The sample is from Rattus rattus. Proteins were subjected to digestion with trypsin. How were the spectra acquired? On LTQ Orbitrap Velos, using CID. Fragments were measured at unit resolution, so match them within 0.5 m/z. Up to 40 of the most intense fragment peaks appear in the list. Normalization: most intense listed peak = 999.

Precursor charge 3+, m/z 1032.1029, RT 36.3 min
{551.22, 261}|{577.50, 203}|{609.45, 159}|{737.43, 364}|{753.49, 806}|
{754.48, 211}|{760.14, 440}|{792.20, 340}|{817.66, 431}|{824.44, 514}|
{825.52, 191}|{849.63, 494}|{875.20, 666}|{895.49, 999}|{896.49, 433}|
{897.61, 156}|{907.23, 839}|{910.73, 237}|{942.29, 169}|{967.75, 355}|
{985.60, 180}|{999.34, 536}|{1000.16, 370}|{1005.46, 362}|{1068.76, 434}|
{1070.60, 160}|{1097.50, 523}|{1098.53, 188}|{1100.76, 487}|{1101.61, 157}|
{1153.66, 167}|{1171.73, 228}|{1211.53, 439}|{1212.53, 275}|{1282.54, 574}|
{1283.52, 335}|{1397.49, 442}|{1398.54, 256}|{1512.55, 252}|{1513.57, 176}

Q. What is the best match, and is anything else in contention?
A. (+304.21)-RYEPYGM(+15.99)YSDDDANSDASSVC(+57.02)SER, 0.99

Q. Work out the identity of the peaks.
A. 551.22 (y4) | 609.45 (b7++) | 737.43 (y6) | 753.49 (b3) | 754.48 (b3 isotope) | 792.20 (b10++) | 824.44 (y7) | 825.52 (y7 isotope) | 849.63 (b11++) | 895.49 (y8) | 896.49 (y8 isotope) | 907.23 (b12++) | 942.29 (b13++) | 985.60 (a5) | 999.34 (b14++) | 1070.60 (b6) | 1097.50 (y10) | 1098.53 (y10 isotope) | 1100.76 (b16++) | 1171.73 (y21++) | 1211.53 (y11) | 1212.53 (y11 isotope) | 1282.54 (y12) | 1283.52 (y12 isotope) | 1397.49 (y13) | 1398.54 (y13 isotope) | 1512.55 (y14) | 1513.57 (y14 isotope)

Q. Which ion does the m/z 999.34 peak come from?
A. m/z 999.34 is assigned as b14++, that is, the first 14 residues (RYEPYGMYSDDDAN), charge 2+.